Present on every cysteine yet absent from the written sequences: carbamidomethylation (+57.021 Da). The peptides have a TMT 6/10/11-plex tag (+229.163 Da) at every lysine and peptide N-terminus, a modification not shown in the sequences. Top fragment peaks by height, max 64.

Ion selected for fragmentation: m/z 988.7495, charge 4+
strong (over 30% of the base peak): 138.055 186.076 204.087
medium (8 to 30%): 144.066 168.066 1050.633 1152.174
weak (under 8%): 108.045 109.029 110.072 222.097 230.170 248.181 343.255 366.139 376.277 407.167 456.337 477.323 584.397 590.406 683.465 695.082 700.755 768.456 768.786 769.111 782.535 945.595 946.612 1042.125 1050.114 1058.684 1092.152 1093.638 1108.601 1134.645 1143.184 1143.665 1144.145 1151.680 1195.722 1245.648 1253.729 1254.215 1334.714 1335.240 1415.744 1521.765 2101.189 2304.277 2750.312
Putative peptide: LLQVVYLHSNNITK carrying about 1851 Da of N-glycan of unsettled composition, taking the precursor as the M+1 isotope peak (highly likely)
Peak annotations:
| m/z | ion |
|---|---|
| 110.072 | Imm-H |
| 138.055 | ox HexNAc fragment |
| 144.066 | ox HexNAc fragment |
| 168.066 | ox HexNAc-2H2O |
| 186.076 | ox HexNAc-H2O |
| 204.087 | ox HexNAc |
| 230.170 | whole tag |
| 343.255 | b1 |
| 366.139 | ox HexHexNAc |
| 376.277 | y1 |
| 456.337 | b2 |
| 477.323 | y2 |
| 584.397 | b3 |
| 590.406 | y3 |
| 683.465 | b4 |
| 700.755 | Y0³⁺ |
| 768.456 | Y1³⁺ |
| 768.786 | Y1³⁺ M+1 |
| 782.535 | b5 |
| 945.595 | b6 |
| 1050.633 | Y0²⁺ |
| 1058.684 | b7 |
| 1152.174 | Y1²⁺ |

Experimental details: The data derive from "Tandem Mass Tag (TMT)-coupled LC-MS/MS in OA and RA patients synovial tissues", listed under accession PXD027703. In terms of species, the sample is from Homo sapiens. The sample: run type: fraction series; material: synovial tissue; mixed groups: rheumatoid arthritis pools and osteoarthritis pools; extract: high pH reversed-phase peptide fraction. Digestion protease: trypsin. For these measurements the instrument was Q Exactive and fragmentation was done by HCD.